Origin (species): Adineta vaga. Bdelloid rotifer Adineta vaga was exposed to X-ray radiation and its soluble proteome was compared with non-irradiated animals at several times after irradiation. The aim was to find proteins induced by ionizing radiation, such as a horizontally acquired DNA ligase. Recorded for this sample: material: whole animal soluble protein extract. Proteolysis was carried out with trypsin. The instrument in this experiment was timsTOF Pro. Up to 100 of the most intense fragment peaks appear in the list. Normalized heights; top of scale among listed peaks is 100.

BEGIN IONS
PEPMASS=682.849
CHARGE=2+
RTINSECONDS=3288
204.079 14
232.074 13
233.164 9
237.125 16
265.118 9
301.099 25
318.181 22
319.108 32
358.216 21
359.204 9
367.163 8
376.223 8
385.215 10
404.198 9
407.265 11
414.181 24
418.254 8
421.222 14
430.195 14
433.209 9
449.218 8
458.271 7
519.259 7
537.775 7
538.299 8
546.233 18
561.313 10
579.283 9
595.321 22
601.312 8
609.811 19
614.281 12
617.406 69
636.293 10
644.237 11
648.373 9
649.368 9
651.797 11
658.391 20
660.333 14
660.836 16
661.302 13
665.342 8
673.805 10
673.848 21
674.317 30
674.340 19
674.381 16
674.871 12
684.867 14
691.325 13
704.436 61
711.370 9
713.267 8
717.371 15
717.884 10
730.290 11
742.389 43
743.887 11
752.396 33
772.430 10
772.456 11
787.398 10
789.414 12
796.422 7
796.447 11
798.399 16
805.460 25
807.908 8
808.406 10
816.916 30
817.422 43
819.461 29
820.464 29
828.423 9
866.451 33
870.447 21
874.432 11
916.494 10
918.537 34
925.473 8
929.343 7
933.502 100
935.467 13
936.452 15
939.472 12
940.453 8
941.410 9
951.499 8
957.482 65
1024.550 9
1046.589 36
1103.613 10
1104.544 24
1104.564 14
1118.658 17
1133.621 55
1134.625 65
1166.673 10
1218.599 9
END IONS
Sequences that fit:
  C[Carbamidomethyl]ASLNDSPLFIK - 99%
Mods: carbamidomethylation on C1
Chemical formula: C60H97N15O19S
Explained intensity: 38%
Bonds covered: 8 of 11
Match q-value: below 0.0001
Protein: Ferrochelatase (EDS130_LOCUS17343, A0A814KAQ5)
Residues: 365-376
Explained peaks:
- 204.079: a2+
- 232.074: b2+
- 301.099: b3-H2O+
- 319.108: b3+
- 407.265: y3+
- 414.181: b4-H2O+
- 430.195: int. SLND
- 546.233: b5+
- 617.406: y5+
- 644.237: b6-NH3+
- 673.848: precursor-H2O++
- 674.340: precursor-NH3++
- 704.436: y6+
- 730.290: b7-H2O+
- 819.461: y7+
- 820.464: y7+ isotope
- 916.494: y8-NH3+
- 933.502: y8+
- 941.410: b9-NH3+
- 1046.589: y9+
- 1133.621: y10+
- 1134.625: y10+ isotope
- 1218.599: b11+